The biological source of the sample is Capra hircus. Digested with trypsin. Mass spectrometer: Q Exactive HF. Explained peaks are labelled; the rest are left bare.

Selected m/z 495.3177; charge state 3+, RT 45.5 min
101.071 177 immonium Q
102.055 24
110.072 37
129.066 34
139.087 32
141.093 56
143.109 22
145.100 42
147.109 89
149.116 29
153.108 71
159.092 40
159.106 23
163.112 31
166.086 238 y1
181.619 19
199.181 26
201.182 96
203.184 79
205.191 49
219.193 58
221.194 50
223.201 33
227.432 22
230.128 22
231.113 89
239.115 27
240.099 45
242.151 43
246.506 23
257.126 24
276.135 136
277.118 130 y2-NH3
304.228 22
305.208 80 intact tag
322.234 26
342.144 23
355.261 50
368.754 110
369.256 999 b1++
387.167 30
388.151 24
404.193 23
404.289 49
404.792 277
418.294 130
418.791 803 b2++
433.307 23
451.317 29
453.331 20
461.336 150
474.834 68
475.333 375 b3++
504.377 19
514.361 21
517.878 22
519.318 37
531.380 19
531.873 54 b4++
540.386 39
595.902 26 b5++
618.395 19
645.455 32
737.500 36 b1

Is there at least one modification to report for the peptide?
Yes. Modification(s): an iTRAQ 8-plex tag on the N-terminus and an iTRAQ 8-plex tag on K1.

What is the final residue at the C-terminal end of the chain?
That is phenylalanine (F).

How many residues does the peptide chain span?
7 residues long.

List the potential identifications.
1) (itraq8)-K(itraq8)VILQQF (90%)
2) (itraq8)-K(itraq8)VLLQQF (10%)
These differ only by I and L, which have the same mass.